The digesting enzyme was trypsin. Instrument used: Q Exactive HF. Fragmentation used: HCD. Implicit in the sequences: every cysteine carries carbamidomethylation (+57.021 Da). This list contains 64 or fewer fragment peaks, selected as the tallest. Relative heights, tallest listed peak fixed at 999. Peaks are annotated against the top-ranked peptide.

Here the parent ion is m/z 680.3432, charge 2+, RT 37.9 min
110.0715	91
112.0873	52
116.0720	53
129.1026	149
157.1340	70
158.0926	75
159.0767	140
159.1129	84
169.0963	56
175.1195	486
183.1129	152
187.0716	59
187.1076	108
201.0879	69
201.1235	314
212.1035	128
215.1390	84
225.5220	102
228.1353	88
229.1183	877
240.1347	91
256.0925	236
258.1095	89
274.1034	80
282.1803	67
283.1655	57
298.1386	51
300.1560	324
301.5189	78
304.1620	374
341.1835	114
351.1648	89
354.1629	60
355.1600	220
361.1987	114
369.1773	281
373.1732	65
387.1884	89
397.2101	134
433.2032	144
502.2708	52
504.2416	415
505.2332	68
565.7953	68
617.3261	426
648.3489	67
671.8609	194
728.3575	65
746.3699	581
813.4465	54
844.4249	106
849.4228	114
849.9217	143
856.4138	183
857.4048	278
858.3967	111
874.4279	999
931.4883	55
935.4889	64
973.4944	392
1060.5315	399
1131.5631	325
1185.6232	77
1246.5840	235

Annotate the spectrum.
y1 +R at 175.1195, y2 +E at 304.1620, y3 +E at 433.2032, y4 +A at 504.2416, y5 +L at 617.3261, y6 +E at 746.3699, y7 +Q at 874.4279, y8 +V at 973.4944, y9 +S at 1060.5315, y10 +A at 1131.5631, y11 +D at 1246.5840, b2 +ID at 229.1183, b3 +A at 300.1560, b4 +S at 387.1884, y1-NH3 at 158.0926, y6-H2O at 728.3575, y7-H2O at 856.4138, y7-NH3 at 857.4048, b4-H2O at 369.1773, a2 at 201.1235, int(AS) at 159.0767, int(SV-CO) at 159.1129, int(SV-H2O) at 169.0963, int(DA) at 187.0716, int(SV) at 187.1076, int(AE) at 201.0879, int(VQ) at 228.1353, int(DAS-H2O) at 256.0925, int(QE) at 258.1095, int(DAS) at 274.1034, int(DASV) at 373.1732, immonium R-NH3 at 112.0873

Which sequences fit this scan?
IDASVQELAEER 0.99

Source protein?
Malate dehydrogenase (mdh, A0ABY6IAB7), residues 309 to 320.

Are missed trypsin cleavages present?
None were missed.

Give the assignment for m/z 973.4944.
The peak at m/z 973.4944 comes from y8, that is, the last 8 residues (VQELAEER), charge 1+.

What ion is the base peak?
You are looking at y7 at m/z 874.4279, which corresponds to the last 7 residues (QELAEER), charge 1+.